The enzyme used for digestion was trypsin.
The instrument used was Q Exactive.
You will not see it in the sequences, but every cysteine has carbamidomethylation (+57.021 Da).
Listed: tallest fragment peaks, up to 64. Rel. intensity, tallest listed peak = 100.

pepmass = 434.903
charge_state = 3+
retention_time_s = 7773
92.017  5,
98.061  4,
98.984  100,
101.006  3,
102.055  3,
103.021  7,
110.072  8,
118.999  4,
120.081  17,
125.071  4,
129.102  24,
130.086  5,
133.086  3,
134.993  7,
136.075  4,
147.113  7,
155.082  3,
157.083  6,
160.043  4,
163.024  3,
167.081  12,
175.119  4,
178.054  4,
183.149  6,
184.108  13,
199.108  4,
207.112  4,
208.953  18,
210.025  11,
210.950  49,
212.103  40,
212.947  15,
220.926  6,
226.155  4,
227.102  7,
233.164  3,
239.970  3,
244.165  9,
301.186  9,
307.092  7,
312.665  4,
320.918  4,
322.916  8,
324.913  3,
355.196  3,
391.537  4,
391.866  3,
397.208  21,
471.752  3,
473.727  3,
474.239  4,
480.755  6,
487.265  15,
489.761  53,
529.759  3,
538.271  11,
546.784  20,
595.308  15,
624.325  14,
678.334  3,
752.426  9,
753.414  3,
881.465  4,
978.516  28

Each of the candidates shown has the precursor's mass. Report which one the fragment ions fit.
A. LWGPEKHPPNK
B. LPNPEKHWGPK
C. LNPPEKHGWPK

Choice B (LPNPEKHWGPK). Matched b and y fragment ions: 2 for A, 12 for B and 10 for C.

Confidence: near certain, 99%
Interpreted peaks:
  102.055 Imm-E
  110.072 Imm-H
  129.102 y1-H2O
  130.086 y1-NH3
  147.113 y1
  183.149 a2
  226.155 y2-H2O
  244.165 y2
  301.186 y3
  312.665 y5++
  355.196 int(PEK)
  397.208 y10+++
  480.755 y8-H2O++
  487.265 y4
  489.761 y8++
  538.271 y9-NH3++
  546.784 y9++
  595.308 y10++
  624.325 y5
  678.334 int(PEKHW)
  752.426 y6
  881.465 y7
  978.516 y8